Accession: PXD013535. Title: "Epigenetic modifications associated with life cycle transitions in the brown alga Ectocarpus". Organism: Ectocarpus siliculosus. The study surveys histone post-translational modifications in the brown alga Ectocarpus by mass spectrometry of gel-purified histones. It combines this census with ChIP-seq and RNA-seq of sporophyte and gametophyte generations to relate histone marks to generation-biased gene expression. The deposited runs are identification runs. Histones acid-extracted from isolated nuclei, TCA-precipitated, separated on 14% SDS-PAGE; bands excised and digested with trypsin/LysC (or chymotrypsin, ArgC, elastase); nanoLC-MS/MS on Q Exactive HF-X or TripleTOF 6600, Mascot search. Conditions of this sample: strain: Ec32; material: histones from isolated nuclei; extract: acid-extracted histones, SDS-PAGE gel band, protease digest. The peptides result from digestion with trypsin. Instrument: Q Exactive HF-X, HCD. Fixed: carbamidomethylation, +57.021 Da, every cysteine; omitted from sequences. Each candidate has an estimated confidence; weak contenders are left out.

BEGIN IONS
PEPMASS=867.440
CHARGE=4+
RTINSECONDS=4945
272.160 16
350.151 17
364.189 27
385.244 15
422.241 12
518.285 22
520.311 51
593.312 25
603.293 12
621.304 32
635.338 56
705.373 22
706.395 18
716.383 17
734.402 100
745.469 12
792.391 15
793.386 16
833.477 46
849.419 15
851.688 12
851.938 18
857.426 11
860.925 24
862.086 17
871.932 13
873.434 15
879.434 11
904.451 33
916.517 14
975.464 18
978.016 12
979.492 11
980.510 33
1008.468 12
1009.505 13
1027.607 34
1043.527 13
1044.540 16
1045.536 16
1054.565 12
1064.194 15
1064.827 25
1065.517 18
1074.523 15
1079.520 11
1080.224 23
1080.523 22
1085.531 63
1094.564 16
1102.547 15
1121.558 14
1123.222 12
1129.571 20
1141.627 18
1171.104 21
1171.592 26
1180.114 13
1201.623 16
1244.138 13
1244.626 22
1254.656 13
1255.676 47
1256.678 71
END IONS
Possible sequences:
- VINDNFGIKEALMTTVHAMTATQM(+15.99)VVDGTSKK: 0.90
PTMs: oxidation on M24 | Calculated mass: 3465.7306 Da | Intensity explained: 40% | Protein match: Glyceraldehyde-3-phosphate dehydrogenase (GAP, D7FSU9) | Species: Ectocarpus siliculosus
Explained peaks: 520.311 -> y5, 635.338 -> y6, 716.383 -> y7-H2O, 734.402 -> y7, 792.391 -> y15²⁺, 833.477 -> y8, 860.925 -> y16²⁺, 873.434 -> b8, 916.517 -> y9-CH4SO, 978.016 -> b18²⁺, 980.510 -> y9, 1043.527 -> b19²⁺, 1085.531 -> y30³⁺, 1123.222 -> y31³⁺, 1129.571 -> b21²⁺, 1171.104 -> b22-H2O²⁺, 1171.592 -> b22-NH3²⁺, 1180.114 -> b22²⁺, 1201.623 -> b11, 1244.138 -> b23²⁺